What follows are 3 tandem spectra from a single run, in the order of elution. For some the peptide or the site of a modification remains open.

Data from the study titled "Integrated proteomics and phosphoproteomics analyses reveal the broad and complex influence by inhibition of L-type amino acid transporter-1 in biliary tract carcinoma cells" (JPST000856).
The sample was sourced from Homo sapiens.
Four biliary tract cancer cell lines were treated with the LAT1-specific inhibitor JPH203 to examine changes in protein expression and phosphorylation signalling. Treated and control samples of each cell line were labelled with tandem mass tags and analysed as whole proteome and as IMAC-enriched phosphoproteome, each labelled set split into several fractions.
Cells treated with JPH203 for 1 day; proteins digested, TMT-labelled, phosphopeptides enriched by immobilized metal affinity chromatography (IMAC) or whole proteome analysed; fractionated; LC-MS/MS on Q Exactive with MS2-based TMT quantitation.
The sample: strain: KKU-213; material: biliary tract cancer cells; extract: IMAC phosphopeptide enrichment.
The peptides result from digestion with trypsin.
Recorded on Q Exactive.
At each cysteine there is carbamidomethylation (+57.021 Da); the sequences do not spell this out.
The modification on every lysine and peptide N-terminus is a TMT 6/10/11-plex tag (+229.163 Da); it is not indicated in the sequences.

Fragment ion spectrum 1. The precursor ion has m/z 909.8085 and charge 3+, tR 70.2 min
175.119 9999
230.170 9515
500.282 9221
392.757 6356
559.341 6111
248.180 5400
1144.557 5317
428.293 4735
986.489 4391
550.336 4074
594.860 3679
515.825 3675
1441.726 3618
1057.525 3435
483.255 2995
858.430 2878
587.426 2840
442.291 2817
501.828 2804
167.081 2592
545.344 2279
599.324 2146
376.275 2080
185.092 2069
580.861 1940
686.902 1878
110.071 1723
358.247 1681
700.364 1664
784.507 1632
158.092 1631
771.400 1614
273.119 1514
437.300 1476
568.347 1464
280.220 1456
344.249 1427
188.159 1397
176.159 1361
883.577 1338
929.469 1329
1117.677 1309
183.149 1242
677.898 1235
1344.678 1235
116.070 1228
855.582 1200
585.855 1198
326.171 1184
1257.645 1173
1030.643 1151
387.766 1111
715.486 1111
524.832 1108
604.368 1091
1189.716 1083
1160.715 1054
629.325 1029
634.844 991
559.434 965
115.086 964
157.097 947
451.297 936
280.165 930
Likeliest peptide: KQS(+79.97)VFSAPSLSAGASAAEPLDR
Confidence: 98%
Formula: C110[13C]8H194N29[15N]2O40P
Protein: Inositol 1,4,5-trisphosphate-gated calcium channel ITPR3 (ITPR3, Q14573)
Annotation: y1 = 175.119, y4 = 500.282, y5 = 629.325, y6 = 700.364, y7 = 771.400, y8 = 858.430, y9 = 929.469, y10 = 986.489, y11 = 1057.525, y12 = 1144.557, y13 = 1257.645, y14 = 1344.678, y15 = 1441.726, b1 = 587.426, b2 = 715.486, b2++ = 358.247, y1-NH3 = 158.092, y2-NH3 = 273.119, y4-NH3 = 483.255, b3-H3PO4 = 784.507, b3-H3PO4++ = 392.757, b4-H3PO4 = 883.577, b4-H3PO4++ = 442.291, b5-H3PO4 = 1030.643, b5-H3PO4++ = 515.825, b6-H3PO4 = 1117.677, b6-H3PO4++ = 559.341, b6-H2O++ = 599.324, b7-H3PO4++ = 594.860, b7-H2O++ = 634.844, b9-H3PO4++ = 686.902, a1 = 559.434, internal PS-CO = 157.097, internal PS-H2O = 167.081, internal PS = 185.092, internal PLD = 326.171, cleaved tag = 230.170

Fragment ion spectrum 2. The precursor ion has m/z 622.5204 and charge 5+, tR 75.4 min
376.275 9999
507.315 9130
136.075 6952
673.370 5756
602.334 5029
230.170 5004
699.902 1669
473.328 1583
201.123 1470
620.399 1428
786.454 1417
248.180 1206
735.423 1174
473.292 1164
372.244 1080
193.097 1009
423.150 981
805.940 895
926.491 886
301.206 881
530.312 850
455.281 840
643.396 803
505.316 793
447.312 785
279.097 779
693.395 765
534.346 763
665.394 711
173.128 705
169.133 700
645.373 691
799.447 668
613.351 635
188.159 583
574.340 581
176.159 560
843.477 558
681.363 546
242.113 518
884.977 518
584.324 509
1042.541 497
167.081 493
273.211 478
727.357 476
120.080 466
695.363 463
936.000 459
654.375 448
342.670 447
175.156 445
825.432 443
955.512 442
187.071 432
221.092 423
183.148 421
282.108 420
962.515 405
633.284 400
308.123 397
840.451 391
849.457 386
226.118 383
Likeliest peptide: AATEALGEKS(+79.97)PDSATVSGYDIMK
Confidence: 99%
Formula: C123[13C]12H222N28[15N]3O47PS
Protein: Myosin phosphatase Rho-interacting protein (MPRIP, Q6WCQ1)
Annotation: y1 = 376.275, y2 = 507.315, y3 = 620.399, y4 = 735.423, y6 = 955.512, y7 = 1042.541, b1 = 301.206, b2 = 372.244, b3 = 473.292, b4 = 602.334, b5 = 673.370, b6 = 786.454, b7 = 843.477, b9++ = 665.394, b3-H2O = 455.281, b4-H2O = 584.324, b10-H3PO4++ = 699.902, b12-H3PO4++ = 805.940, b13-H3PO4++ = 849.457, b14-H3PO4++ = 884.977, a1 = 273.211, a4 = 574.340, a5 = 645.373, internal TV-CO = 173.128, internal GE = 187.071, internal GY-CO = 193.097, internal TV = 201.123, internal GY = 221.092, internal YD = 279.097, internal SGY = 308.123, internal SGYD = 423.150, imm. Y = 136.075, cleaved tag = 230.170

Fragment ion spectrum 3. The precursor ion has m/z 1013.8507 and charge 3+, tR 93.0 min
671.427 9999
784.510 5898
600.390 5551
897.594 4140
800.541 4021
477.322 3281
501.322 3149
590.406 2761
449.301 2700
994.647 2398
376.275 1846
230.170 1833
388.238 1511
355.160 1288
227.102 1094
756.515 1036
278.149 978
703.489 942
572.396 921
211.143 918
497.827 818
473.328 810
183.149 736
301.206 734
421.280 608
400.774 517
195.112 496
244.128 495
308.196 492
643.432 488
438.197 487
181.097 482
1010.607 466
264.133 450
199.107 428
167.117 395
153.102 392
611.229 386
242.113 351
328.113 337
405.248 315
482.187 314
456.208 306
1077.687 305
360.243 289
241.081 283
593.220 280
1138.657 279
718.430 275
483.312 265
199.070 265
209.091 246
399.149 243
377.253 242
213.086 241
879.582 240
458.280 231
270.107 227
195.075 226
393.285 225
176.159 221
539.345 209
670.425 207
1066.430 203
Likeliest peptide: ASLVALPEQT(+79.97)ASEEET(+79.97)PPPLLTK
Confidence: 55%
Not ruled out: ASLVALPEQTAS(+79.97)EEET(+79.97)PPPLLTK (45%)
The doubt is over which residue is modified.
Protein: Apoptotic chromatin condensation inducer in the nucleus (ACIN1, Q9UKV3)
Annotation for the leading candidate: y1 = 376.275, y2 = 477.322, y3 = 590.406, y4 = 703.489, y5 = 800.541, y5++ = 400.774, y6 = 897.594, y6++ = 449.301, y7 = 994.647, y7++ = 497.827, b1 = 301.206, b2 = 388.238, b3 = 501.322, b4 = 600.390, b5 = 671.427, b6 = 784.510, b8 = 1010.607, b9 = 1138.657, y3-H2O = 572.396, y6-H2O = 879.582, y8-H3PO4 = 1077.687, y8-H3PO4++ = 539.345, b3-H2O = 483.312, a2 = 360.243, a3 = 473.328, a5 = 643.432, a6 = 756.515, internal PP-CO = 167.117, internal LP-CO = 183.149, internal PP = 195.112, internal PE-CO = 199.107, internal PE-H2O = 209.091, internal LP = 211.143, internal PE = 227.102, internal PPL = 308.196, internal PEQ = 355.160, internal PPPL = 405.248, internal PPLL = 421.280, cleaved tag = 230.170